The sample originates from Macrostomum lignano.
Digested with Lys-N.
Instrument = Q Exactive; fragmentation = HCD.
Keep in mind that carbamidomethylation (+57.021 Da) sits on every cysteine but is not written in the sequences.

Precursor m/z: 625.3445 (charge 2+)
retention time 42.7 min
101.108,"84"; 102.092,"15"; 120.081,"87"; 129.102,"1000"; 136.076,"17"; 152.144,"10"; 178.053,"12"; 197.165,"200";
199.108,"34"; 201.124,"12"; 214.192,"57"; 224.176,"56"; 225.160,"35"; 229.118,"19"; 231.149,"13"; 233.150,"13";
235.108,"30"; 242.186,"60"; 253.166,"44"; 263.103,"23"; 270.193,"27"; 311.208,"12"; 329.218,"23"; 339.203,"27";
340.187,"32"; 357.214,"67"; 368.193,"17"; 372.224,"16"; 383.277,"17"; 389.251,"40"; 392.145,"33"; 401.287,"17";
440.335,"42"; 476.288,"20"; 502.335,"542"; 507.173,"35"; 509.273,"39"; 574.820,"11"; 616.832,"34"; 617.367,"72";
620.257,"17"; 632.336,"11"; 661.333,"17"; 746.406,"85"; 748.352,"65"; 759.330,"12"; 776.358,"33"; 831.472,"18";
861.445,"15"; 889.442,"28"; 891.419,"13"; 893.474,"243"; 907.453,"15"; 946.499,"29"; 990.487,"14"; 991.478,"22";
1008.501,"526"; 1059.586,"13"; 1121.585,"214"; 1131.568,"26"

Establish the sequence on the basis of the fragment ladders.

The precursor appears at m/z 625.3445 with charge 2+; its neutral mass is 1248.674 Da.

y series | from C-terminus | start H2O + H+ (19.018):
y2 233.150: +214.132 = possibly L/I + T
y3 389.251: +156.101 = R
y4 502.335: +113.084 = L/I
y5 617.367: +115.032 = D
y6 746.406: +129.039 = E
y7 893.474: +147.068 = F
y8 1008.501: +115.027 = D
y9 1121.585: +113.084 = L/I
The whole peptide (MH+) lies 128.10 above the last y ion, matching K

b fragments, read from the N-terminus, starting with one proton (1.007):
b2 242.186: +241.179 = possibly K + L/I
b3 357.214: +115.028 = D
b ion 748.352: +391.138 = a stretch of undetermined residues

From these steps alone: KLDFEDLR{214.132}. L stands for leucine or isoleucine, which have the same mass.

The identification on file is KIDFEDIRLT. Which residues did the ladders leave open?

214.132 = LT (calculated 214.132)
The whole peptide comes to 1248.671 Da, against 1248.674 measured.

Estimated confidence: high
Annotated peaks: 233.150 y2 | 389.251 y3 | 502.335 y4 | 617.367 y5 | 746.406 y6 | 893.474 y7 | 1008.501 y8 | 1121.585 y9 | 242.186 b2 | 357.214 b3 | 748.352 b6 | 509.273 b8(2+) | 372.224 y3-NH3 | 990.487 y8-H2O | 991.478 y8-NH3 | 224.176 b2-H2O | 225.160 b2-NH3 | 339.203 b3-H2O | 340.187 b3-NH3 | 101.108 a1 | 214.192 a2 | 329.218 a3 | 616.832 precursor-NH3(2+) | 201.124 internal ID-CO | 229.118 internal ID | 235.108 internal DF-CO | 263.103 internal DF | 270.193 internal IR | 383.277 internal IRL | 392.145 internal DFE | 507.173 internal DFED | 120.081 immonium F